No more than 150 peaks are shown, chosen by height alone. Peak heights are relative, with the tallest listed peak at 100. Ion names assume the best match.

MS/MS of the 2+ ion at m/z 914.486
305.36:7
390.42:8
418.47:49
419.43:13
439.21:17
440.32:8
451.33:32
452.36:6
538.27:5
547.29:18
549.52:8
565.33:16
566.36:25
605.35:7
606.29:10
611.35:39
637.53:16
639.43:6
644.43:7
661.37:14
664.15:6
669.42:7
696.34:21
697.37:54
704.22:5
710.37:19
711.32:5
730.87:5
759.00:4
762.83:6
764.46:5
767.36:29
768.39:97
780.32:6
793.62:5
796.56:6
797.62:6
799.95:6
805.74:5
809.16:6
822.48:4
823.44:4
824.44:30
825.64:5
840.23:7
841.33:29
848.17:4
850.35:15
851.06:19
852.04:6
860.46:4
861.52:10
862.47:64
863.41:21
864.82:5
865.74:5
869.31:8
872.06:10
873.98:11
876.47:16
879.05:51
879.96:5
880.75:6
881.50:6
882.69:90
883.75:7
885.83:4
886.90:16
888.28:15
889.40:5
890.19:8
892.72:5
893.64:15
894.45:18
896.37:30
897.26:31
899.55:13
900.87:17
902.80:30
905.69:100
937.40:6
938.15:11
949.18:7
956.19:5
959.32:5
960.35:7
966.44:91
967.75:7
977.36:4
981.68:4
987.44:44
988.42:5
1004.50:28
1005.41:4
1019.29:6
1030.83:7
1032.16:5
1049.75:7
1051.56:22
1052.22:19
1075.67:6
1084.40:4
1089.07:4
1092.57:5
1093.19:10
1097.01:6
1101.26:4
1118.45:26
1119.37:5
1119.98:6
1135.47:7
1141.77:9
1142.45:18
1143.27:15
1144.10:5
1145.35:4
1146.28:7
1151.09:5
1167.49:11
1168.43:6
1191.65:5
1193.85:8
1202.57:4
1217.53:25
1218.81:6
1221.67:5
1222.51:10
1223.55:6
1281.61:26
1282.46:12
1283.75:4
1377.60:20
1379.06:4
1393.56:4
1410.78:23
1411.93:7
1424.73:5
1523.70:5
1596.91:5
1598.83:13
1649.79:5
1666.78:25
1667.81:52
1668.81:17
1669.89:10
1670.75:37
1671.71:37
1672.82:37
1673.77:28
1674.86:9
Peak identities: 451.33 y1 +K[TMTpro] | 611.35 y2 +C[Carbamidomethyl] | 710.37 y3 +V | 841.33 y4 +M | 1004.50 y5 +Y | 1167.49 y6 +Y | 1281.61 y7 +N | 1410.78 y8 +E | 418.47 b1 +[TMTpro]-L | 547.29 b2 +E | 661.37 b3 +N | 824.44 b4 +Y | 987.44 b5 +Y | 1118.45 b6 +M | 1217.53 b7 +V | 1377.60 b8 +C[Carbamidomethyl] | 823.44 y4-H2O | 644.43 b3-NH3 | 905.69 precursor-H2O^2+ | 419.43 b1 iso1 | 452.36 y1 iso1 | 711.32 y3 iso1 | 988.42 b5 iso1 | 1005.41 y5 iso1 | 1119.37 b6 iso1 | 1168.43 y6 iso1 | 1282.46 y7 iso1 | 1411.93 y8 iso1
Interpretation: [TMTpro]-LENYYMVC[Carbamidomethyl]K[TMTpro]
Certainty: 99%
Not ruled out: none close
Mods: a TMTpro tag on the N-terminus, carbamidomethylation on C8 and a TMTpro tag on K9
Formula: C70[13C]14H132N14[15N]4O22S2
Calculated monoisotopic mass: 1826.9556 Da
Intensity explained: 27%
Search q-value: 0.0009
Protein's organism: Homo sapiens
Neutral mass: 1826.957 Da

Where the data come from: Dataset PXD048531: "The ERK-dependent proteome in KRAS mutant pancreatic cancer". The sample was prepared from Homo sapiens. The study maps ERK-dependent protein and phosphosite changes in KRAS mutant pancreatic cancer cell lines treated with the selective ERK1/2 inhibitor SCH772984 or DMSO for 1 and 24 h. Each cell line forms one TMTpro 16-plex set (quadruplicates per condition and time), fractionated by high-pH reversed phase and analysed for global proteome and Fe-NTA/TiO2-enriched phosphoproteome. Sample conditions: material: cultured cells; health: pancreatic ductal adenocarcinoma (KRAS mutant); extract: total peptides (global proteome); multiplexed conditions: SCH772984 1 uM vs vehicle (DMSO), 1 h and 24 h; fraction: 15. The protein sample was treated with trypsin for digestion. Instrument and fragmentation method: Orbitrap Fusion Lumos, CID. Fragment m/z values are accurate only to about 0.5.